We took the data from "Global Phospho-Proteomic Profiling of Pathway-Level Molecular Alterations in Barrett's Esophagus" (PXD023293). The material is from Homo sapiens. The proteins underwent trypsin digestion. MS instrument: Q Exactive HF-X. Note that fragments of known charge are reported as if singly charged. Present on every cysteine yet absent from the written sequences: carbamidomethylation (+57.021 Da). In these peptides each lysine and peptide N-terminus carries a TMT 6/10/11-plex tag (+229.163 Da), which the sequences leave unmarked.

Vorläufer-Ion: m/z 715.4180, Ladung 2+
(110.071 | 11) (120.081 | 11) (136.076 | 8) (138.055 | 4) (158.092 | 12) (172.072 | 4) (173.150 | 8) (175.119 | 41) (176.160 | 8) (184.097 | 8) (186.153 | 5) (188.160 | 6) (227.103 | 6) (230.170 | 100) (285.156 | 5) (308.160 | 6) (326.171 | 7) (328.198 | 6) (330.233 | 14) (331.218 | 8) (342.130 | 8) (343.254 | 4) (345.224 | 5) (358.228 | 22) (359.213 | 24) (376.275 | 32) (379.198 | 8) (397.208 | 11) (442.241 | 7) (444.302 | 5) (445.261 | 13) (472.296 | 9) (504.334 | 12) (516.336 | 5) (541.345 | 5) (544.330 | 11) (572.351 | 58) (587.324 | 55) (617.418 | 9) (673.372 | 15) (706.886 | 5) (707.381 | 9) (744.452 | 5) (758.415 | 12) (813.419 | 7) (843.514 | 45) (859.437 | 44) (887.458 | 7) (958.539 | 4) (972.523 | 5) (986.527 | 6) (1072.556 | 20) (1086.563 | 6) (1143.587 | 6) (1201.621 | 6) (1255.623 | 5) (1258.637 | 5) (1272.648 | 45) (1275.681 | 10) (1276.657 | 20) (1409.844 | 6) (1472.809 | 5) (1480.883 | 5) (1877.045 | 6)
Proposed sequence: EIDPEIQK
Conf.: 0.70
Other candidates: ELDPEIQK (0.30)
Mass alone cannot separate the I and L versions.
Observed mass: 1428.821 Da
Peak identities, assuming the first: 230.170 (tag ion); 326.171 (IDP internal); 331.218 (a1); 342.130 (DPE internal); 359.213 (b1); 376.275 (y1); 444.302 (a2); 472.296 (b2); 504.334 (y2); 587.324 (b3); 617.418 (y3); 813.419 (b5); 843.514 (y5); 958.539 (y6)